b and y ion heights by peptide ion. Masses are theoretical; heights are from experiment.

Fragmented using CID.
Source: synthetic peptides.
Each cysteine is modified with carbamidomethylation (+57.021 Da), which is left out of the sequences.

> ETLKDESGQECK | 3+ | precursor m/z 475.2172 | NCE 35
708.298 [0.375] (y6+),
621.266 [0.688] (y5+),
597.277 [0.312] (y10++),
564.245 [0.688] (y4+),
559.254 [0.062] (b10++),
540.735 [0.625] (y9++),
436.186 [1.000] (y3+),
430.703 [0.062] (b8++),
419.174 [0.062] (y7++),
354.653 [0.500] (y6++),
311.137 [0.562] (y5++),
307.143 [0.188] (y2+),
282.626 [0.312] (y4++),
147.113 [0.062] (y1+)

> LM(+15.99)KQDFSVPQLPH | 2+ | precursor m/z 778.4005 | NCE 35
1400.724 [0.020] (b12+),
1303.672 [0.150] (b11+),
1295.674 [0.030] (y11+),
1190.587 [0.030] (b10+),
1167.579 [0.050] (y10+),
1062.529 [0.020] (b9+),
1039.521 [0.080] (y9+),
965.476 [0.580] (b8+),
924.494 [0.080] (y8+),
866.408 [0.030] (b7+),
721.858 [0.040] (y12++),
700.866 [0.020] (b12++),
690.393 [0.070] (y6+),
652.339 [0.010] (b11++),
648.341 [0.130] (y11++),
632.307 [0.070] (b5+),
591.325 [1.000] (y5+),
520.264 [0.010] (y9++),
517.280 [0.040] (b4+),
389.222 [0.020] (b3+),
366.214 [0.050] (y3+),
261.127 [0.020] (b2+),
253.130 [0.110] (y2+)

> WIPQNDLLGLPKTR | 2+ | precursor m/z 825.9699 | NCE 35
1351.769 [0.090] (y12+),
1150.625 [0.020] (b10+),
1126.658 [0.030] (y10+),
1012.615 [0.010] (y9+),
897.588 [0.040] (y8+),
784.504 [0.030] (y7+),
732.930 [0.010] (y13++),
676.388 [1.000] (y12++),
671.420 [0.060] (y6+),
501.314 [0.080] (y4+)

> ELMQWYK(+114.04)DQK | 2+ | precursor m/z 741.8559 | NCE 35
1336.599 [0.090] (b9+),
1240.578 [0.100] (y8+),
1208.541 [0.320] (b8+),
1109.537 [0.320] (y7+),
1093.514 [0.330] (b7+),
981.479 [0.940] (y6+),
851.376 [0.150] (b6+),
795.400 [1.000] (y5+),
688.312 [0.330] (b5+),
677.335 [0.240] (y9++),
668.803 [0.060] (b9++),
632.336 [0.660] (y4+),
620.793 [0.550] (y8++),
604.774 [0.010] (b8++),
555.272 [0.140] (y7++),
547.260 [0.100] (b7++),
502.233 [0.070] (b4+),
491.243 [0.030] (y6++),
390.198 [0.390] (y3+),
374.174 [0.080] (b3+),
275.171 [0.260] (y2+),
243.134 [0.100] (b2+)